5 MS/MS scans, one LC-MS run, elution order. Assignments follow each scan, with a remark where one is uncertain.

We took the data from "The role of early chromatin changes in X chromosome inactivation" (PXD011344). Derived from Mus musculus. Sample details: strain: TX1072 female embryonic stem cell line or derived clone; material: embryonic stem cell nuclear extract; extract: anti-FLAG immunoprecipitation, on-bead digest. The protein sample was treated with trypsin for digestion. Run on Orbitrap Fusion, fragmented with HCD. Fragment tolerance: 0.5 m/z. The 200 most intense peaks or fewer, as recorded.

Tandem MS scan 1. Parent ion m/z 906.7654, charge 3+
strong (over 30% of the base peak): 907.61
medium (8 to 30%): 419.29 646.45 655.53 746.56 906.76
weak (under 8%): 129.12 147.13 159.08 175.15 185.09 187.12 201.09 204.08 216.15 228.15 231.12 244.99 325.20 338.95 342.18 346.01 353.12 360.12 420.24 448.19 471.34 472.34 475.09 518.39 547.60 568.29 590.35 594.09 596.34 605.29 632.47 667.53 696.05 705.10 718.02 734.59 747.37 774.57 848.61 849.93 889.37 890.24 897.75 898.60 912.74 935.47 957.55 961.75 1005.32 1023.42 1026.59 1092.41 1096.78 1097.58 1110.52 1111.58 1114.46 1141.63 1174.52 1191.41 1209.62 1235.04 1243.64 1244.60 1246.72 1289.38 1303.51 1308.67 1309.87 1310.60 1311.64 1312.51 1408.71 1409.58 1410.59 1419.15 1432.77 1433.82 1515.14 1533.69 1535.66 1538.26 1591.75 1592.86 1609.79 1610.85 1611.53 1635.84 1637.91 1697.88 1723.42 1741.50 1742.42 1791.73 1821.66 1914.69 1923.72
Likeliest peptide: TNHIGHTGYLNTVTVSPDGSLC[+31.9898]ASGGK [0.85]
Molecular formula: C113H180N34O42S
Precursor error: +1.1 ppm
Backbone bonds with an ion: 11 of 26
Stretches of unproven order: T1-N2, I4-T12, P17-S20, L21-C22, A23-G25
What each peak is: 419.29 y5, 655.53 b12^2, 746.56 b14-H2O^2, 696.05 b13-H2O^2, 605.29 y13^2, 667.53 y7, 705.10 b13^2, 129.12 y1-H2O, 1110.52 y12, 848.61 b16^2, 632.47 a6, 1023.42 y11, 1026.59 b20^2, 1092.41 y12-H2O, 187.12 y2-NH3, 353.12 b3, 420.24 y5 13C, 204.08 y2, 147.13 y1, 216.15 b2, 1141.63 b22-H2O^2, 1111.58 y12 13C, 448.19 b4-H2O, 1209.62 y13, 1310.60 y14, 1311.64 y14 13C, 325.20 a3, 1408.71 b13

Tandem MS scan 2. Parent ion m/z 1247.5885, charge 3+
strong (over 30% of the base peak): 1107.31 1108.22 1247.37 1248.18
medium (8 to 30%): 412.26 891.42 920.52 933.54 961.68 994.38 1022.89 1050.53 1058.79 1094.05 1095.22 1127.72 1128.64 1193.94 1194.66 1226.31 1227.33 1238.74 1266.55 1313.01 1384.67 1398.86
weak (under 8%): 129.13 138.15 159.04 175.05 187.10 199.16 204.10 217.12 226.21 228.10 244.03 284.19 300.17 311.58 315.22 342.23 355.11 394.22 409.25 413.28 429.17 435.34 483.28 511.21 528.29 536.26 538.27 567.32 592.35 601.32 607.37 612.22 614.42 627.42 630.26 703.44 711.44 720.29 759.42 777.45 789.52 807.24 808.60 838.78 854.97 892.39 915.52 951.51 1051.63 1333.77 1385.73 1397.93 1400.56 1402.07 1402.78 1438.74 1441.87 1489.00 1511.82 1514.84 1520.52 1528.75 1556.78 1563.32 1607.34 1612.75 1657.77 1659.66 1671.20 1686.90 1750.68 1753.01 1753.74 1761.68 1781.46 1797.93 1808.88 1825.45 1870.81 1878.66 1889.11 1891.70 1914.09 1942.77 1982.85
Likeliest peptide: VGANGEVETLEQGELPPQEDSSWQKDPDYQPPAK via the M+2 peak [0.85]
Molecular formula: C162H244N42O60
Backbone bonds with an ion: 12 of 33
Stretches of unproven order: V1-A3, G5-E6, E8-T9, L10-Q12, G13-L15, P17-D26, P27-D28, Y29-Q30, P32-K34
What each peak is: 1107.31 y19^2, 412.26 y4, 961.68 y25^3, 1266.55 b13-H2O, 1058.79 y18^2, 915.52 y8, 614.42 b12^2, 528.29 b6, 413.28 y4 13C, 627.42 b7, 703.44 y6, 511.21 b6-NH3, 315.22 y3, 342.23 b4, 429.17 b9^2, 1441.87 y25^2, 394.22 y4-H2O, 228.10 b3, 159.04 imm W, 1556.78 y27^2

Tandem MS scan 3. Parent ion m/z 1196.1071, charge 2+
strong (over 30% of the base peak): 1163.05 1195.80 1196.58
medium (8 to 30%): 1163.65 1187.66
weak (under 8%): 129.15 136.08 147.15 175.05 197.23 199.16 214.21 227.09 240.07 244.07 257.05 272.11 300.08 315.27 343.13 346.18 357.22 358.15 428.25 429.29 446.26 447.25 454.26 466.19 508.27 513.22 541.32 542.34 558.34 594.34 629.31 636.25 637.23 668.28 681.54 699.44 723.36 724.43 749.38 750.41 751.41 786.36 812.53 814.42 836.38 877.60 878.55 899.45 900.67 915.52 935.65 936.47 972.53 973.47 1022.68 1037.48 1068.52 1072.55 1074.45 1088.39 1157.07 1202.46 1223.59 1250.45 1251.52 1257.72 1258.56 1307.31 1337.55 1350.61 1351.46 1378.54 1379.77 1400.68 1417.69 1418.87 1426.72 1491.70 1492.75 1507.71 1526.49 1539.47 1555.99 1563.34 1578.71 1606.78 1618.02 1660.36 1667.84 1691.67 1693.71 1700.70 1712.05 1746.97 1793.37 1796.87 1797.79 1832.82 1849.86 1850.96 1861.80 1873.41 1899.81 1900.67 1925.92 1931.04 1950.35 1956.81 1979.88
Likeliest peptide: KDALLSALSIQNYHLECNETK via the M+1 peak [0.90]
Molecular formula: C103H168N28O35S
Backbone bonds with an ion: 14 of 20
Stretches of unproven order: K1-D2, S6-A7, N12-Y13, C17-T20
What each peak is: 812.53 b8, 973.47 y8, 541.32 b5, 699.44 b7, 899.45 b9, 428.25 b4, 1250.45 y10, 129.15 y1-H2O, 723.36 y6, 594.34 y5, 244.07 b2, 836.38 y7, 1378.54 y11, 136.08 imm Y, 1251.52 y10 13C, 227.09 b2-NH3, 147.15 y1, 1578.71 y13, 315.27 b3, 1417.69 b13, 1418.87 b13 13C

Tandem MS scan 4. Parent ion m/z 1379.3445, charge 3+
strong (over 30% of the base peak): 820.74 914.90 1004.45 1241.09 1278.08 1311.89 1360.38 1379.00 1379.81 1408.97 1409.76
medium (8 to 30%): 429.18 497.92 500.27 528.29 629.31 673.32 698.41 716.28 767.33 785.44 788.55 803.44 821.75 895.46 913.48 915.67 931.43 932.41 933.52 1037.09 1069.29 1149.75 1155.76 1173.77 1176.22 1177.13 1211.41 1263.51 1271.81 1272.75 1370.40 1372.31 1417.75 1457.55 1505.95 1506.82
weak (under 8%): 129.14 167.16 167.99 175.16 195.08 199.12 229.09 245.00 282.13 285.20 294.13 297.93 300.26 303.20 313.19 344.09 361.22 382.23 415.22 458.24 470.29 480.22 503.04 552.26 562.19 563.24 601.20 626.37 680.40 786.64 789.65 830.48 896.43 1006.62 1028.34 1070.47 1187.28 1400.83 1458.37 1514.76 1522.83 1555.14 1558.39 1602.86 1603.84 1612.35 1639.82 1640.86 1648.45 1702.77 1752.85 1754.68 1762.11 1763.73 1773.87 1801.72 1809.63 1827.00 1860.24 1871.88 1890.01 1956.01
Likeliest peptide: ALDEVTSSQPPPPPPPPPPTQEAQETTPSLDEELSKEAK via the M+1 peak [0.55]; or ALDEVTSSQPPPPPPPPPPTQEAQ[+0.9840]ETTPSLDEELSKEAK [0.15]; or ALDEVTSSQPPPPPPPPPPTQ[+0.9840]EAQETTPSLDEELSKEAK [0.15]
What each peak is, taking the likeliest candidate: 1311.89 y24^2, 1408.97 y26^2, 1360.38 y25^2, 1004.45 y28^3, 1263.51 y23^2, 931.43 b9, 1069.29 y30^3, 913.48 b9-H2O, 528.29 b5, 698.41 b7-H2O, 629.31 b6, 1457.55 y27^2, 933.52 y8, 429.18 b4, 803.44 b8, 932.41 b9 13C, 716.28 b7, 785.44 b8-H2O, 673.32 y12^2, 500.27 a5, 1505.95 y28^2, 458.24 y4-NH3, 1028.34 b10, 1602.86 y30^2, 129.14 y1-H2O, 563.24 b11^2, 562.19 y5, 300.26 b3, 167.16 b2-H2O, 282.13 b3-H2O

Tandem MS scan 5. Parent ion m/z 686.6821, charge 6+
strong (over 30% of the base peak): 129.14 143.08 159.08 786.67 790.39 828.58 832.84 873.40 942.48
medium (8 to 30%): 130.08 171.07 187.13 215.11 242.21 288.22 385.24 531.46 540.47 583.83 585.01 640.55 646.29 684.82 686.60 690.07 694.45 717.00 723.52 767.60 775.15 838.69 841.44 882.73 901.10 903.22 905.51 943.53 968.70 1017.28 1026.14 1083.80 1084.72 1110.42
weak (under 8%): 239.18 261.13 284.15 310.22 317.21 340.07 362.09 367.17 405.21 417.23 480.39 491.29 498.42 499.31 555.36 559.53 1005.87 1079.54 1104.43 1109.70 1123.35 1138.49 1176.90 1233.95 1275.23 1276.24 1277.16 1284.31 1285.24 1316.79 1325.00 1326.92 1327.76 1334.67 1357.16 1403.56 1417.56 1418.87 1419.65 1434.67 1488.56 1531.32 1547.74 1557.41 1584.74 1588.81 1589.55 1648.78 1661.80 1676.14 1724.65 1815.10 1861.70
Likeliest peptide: no confident match